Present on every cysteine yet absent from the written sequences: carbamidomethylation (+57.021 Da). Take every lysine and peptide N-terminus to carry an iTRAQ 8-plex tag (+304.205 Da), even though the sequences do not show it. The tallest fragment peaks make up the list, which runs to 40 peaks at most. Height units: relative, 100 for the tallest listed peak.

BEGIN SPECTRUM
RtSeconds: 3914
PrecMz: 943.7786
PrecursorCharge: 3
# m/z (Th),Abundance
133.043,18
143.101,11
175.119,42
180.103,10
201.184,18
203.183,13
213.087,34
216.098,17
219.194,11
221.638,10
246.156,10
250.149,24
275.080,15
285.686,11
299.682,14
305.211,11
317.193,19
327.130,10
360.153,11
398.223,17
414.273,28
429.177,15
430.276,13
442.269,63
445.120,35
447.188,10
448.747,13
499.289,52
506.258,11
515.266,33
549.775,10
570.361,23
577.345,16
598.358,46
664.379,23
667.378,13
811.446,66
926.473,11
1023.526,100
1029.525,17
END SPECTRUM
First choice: HGVSQTDCNIM(+15.99)QDPDFSFLAAR
Est. probability: 99%
Molecular formula: C113[13C]7H185N34[15N]O40S2; Calculated monoisotopic mass: 2828.3165 Da; Intensity explained: 84%; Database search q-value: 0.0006; Protein match: Chromodomain-helicase-DNA-binding protein 8 (Chd8, Q9JIX5); Residues: 1940-1961; Order taken from the database: S4-D7, C8-D13
Fragment ions: 133.043: immonium C(cam), 175.119: y1, 213.087: int. DP, 216.098: int. SQ, 221.638: b1²⁺, 246.156: y2, 250.149: b2²⁺, 275.080: int. CN, 299.682: b3²⁺, 305.211: intact tag, 317.193: y3, 360.153: int. PDF, 398.223: b5-H2O²⁺, 414.273: a1, 430.276: y4, 442.269: b1, 447.188: int. PDFS, 448.747: b6-H2O²⁺, 499.289: b2, 506.258: b7-H2O²⁺, 515.266: b7²⁺, 570.361: a3, 577.345: y5, 598.358: b3, 664.379: y6, 667.378: b4-H2O, 811.446: y7, 926.473: y8, 1023.526: y9, 1029.525: b7

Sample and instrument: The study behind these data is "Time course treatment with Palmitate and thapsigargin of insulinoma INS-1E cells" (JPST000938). The sample was prepared from Rattus rattus. Recorded for this sample: material: INS-1E insulinoma cells; strain: INS-1E. enzyme=trypsin. Fragmentation was carried out by HCD, with LTQ Orbitrap Velos as the instrument.